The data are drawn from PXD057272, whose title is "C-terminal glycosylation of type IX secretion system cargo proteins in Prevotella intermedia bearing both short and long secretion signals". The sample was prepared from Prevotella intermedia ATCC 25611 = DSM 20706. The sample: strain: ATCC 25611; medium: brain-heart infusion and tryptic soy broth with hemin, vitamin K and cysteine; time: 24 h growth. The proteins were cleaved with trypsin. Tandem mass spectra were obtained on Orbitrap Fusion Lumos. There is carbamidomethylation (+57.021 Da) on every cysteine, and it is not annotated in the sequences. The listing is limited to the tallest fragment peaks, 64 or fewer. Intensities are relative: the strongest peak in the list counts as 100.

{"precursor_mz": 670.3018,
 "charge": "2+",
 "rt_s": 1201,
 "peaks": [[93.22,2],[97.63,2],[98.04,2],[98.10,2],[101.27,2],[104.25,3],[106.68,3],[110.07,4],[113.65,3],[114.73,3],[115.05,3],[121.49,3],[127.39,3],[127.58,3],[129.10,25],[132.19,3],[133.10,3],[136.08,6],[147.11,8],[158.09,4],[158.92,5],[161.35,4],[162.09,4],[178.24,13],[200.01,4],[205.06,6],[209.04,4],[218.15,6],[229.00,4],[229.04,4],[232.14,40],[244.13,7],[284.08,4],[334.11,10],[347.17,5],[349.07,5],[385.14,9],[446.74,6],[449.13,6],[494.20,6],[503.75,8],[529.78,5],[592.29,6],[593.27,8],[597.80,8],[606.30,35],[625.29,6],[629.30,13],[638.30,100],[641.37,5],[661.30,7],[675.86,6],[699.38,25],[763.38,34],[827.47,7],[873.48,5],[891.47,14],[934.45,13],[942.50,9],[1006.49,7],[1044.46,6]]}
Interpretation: M[+15.9949]GEDKGIVM[+15.9949]DGR
Probability: 99%
PTMs: oxidation on M1 and oxidation on M9
Bonds covered: 8 of 11
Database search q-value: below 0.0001
Precursor neutral mass: 1338.589 Da
Residues the ladder does not order: M1-G2, G6-I7, G11-R12
Annotated peaks: 158.09 (y_1-NH3+), 205.06 (b_2+), 232.14 (y_2+), 334.11 (b_3+), 347.17 (y_3+), 385.14 (b_4-CH4SO+), 449.13 (b_4+), 494.20 (y_4+), 503.75 (y_9++), 593.27 (y_5+), 638.30 (prec-CH4SO++), 661.30 (prec-H2O++), 699.38 (y_7-CH4SO+), 763.38 (y_7+), 827.47 (y_8-CH4SO+), 891.47 (y_8+), 942.50 (y_9-CH4SO+), 1006.49 (y_9+), 1044.46 (b_10-CH4SO+)